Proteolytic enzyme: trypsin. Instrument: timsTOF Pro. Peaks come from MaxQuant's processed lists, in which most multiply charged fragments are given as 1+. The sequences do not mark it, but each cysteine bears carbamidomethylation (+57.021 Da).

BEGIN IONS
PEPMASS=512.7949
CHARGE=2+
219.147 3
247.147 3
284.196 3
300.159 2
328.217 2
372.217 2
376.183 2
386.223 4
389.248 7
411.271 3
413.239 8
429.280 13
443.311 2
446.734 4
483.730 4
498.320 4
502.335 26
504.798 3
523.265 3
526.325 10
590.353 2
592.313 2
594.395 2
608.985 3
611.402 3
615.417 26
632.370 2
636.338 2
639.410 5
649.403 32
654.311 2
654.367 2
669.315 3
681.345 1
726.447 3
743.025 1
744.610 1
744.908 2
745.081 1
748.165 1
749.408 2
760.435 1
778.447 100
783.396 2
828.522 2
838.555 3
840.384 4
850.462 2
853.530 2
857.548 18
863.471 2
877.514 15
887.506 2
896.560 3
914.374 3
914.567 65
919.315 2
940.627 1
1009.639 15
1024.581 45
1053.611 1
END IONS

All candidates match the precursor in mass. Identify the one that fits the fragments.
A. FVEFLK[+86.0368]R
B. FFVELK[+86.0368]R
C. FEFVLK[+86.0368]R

Answer: A
Matched b and y ions per candidate: 10 for A, 6 for B and 6 for C.

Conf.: very likely
Assigned peaks:
a2: 219.147
b2: 247.147
y2-NH3: 372.217
b3: 376.183
y2: 389.248
y3: 502.335
b4: 523.265
y4-NH3: 632.370
b5: 636.338
y4: 649.403
y5-H2O: 760.435
y5: 778.447
b6: 850.462
y6: 877.514
parent: 1024.581